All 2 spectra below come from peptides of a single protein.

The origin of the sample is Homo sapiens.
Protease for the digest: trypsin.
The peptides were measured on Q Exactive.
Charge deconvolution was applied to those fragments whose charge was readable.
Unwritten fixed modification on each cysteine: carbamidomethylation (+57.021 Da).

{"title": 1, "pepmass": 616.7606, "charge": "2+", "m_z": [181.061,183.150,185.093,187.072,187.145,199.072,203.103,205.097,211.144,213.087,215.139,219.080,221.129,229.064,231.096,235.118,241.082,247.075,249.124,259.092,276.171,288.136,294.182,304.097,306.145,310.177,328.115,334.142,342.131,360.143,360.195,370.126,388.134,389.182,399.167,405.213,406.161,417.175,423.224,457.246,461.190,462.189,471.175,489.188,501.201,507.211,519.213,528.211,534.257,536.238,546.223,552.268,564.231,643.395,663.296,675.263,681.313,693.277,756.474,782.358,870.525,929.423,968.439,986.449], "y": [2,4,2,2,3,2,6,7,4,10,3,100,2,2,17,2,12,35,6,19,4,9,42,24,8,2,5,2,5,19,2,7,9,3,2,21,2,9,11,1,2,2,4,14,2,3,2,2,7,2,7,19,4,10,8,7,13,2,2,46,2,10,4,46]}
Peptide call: DMGFTEEEFK - 99%
Matched peaks: 219.080: a2, 782.358: y6, 986.449: y8, 294.182: y2, 247.075: b2, 304.097: b3, 405.213: y3-H2O, 552.268: y4, 259.092: int EE, 360.143: int TEE, 231.096: int TE, 681.313: y5, 241.082: int EE-H2O, 423.224: y3, 213.087: int TE-H2O, 929.423: y7, 388.134: int EEE, 288.136: int GFT-H2O, 663.296: y5-H2O, 306.145: int GFT, 534.257: y4-H2O, 370.126: int EEE-H2O, 205.097: int GF, 249.124: int FT, 203.103: int TE-CO, 342.131: int TEE-H2O, 276.171: y2-H2O, 968.439: y8-H2O, 507.211: int FTEE, 406.161: int EEF, 221.129: int FT-CO, 229.064: b2-H2O

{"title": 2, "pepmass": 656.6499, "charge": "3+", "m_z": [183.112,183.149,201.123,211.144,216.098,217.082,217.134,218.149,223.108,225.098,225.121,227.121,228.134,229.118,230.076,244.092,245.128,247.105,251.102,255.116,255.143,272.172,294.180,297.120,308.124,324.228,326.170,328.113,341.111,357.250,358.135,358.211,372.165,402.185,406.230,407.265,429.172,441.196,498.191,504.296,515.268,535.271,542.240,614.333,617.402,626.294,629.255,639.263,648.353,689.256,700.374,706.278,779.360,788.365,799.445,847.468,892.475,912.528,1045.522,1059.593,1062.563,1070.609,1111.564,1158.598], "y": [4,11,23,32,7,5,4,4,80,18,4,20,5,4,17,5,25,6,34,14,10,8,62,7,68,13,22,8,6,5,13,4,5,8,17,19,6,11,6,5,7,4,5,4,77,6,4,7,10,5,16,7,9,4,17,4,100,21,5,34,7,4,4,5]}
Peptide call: NDQANYSLNTDDPLIFK - 99%
Matched peaks: 617.402: y5, 294.180: y2, 326.170: int DPL, 407.265: y3, 230.076: b2, 324.228: int PLI, 358.135: b3, 441.196: int DDPL, 328.113: int DDP, 706.278: b6, 429.172: b4, 341.111: b3-NH3, 689.256: b6-NH3, 1045.522: y9-NH3, 1158.598: y10-NH3

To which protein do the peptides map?
Adenosine deaminase (ADA, P00813).

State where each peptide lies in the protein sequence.
NDQANYSLNTDDPLIFK (285-301), DMGFTEEEFK (314-323).

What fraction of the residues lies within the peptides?
The peptides cover 27 of the 363 residues, i.e. 7%.